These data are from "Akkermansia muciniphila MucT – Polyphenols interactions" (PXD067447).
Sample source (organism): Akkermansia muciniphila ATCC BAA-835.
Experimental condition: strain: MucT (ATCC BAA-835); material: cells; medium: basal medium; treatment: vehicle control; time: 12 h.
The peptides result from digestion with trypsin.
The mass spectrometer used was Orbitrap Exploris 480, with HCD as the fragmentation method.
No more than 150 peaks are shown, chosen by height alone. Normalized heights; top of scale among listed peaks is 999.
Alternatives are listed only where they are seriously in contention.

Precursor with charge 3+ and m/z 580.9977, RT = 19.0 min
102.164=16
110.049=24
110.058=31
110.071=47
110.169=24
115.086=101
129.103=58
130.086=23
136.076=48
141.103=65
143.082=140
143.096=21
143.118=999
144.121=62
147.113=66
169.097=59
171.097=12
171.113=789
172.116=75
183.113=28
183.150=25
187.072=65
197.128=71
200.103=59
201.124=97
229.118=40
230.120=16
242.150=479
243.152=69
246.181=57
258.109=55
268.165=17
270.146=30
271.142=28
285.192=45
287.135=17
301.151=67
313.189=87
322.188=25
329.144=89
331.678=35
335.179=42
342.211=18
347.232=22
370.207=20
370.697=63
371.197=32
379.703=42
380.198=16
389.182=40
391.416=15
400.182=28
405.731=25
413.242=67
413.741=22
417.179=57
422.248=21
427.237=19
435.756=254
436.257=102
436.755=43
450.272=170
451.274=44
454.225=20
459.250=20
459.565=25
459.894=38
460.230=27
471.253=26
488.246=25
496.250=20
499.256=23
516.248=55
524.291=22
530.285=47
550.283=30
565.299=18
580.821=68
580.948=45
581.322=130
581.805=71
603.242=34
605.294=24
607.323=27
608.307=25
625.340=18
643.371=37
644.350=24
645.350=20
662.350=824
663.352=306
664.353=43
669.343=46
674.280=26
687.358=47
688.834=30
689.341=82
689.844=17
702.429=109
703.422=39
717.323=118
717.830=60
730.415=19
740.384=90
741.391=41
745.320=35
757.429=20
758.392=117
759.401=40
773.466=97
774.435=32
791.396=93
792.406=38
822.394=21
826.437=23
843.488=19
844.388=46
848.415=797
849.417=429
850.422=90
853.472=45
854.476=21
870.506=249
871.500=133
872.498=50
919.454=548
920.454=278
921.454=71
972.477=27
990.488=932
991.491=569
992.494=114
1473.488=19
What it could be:
1. EVLAHHAIPAGANLTVK 99%
Mods: none; Elemental formula: C78H129N23O22; Theoretical neutral mass: 1739.9683 Da; Intensity explained: 14%; Bond coverage: 9 of 16; Protein match: DNA-directed RNA polymerase subunit beta' (rpoC, B2UQY1); Protein positions: 1084-1100; Species: Akkermansia muciniphila; Observed mass: 1739.971 Da; Order not shown by the fragments: E1-V2, L3-A4, A10-L14
Peak assignments:
- 110.071: H immonium
- 129.103: y1-18
- 130.086: y1-17
- 147.113: y1
- 201.124: a2
- 229.118: b2
- 246.181: y2
- 335.179: b6-18(2+)
- 347.232: y3
- 370.697: b7-18(2+)
- 371.197: b7-18(2+) 13C
- 379.703: b7(2+)
- 413.242: b4
- 427.237: b8-18(2+)
- 435.756: y9(2+)
- 436.257: y9(2+) 13C
- 436.755: y9(2+) 13C2
- 669.343: b6-18
- 687.358: b6
- 740.384: b7-18
- 741.391: b7-18 13C
- 758.392: b7
- 759.401: b7 13C
- 773.466: y8
- 853.472: b8-18
- 854.476: b8-18 13C
- 870.506: y9
Probable second peptide in the scan: AVAAGEPDGFVK/2 at m/z 580.80, with b2 171.113, b3 242.150, b4 313.189, b5 370.207, y4 450.272, b6 499.256, y5 565.299, y6 662.350, y7 791.396, y8 848.415, y9 919.454, y10 990.488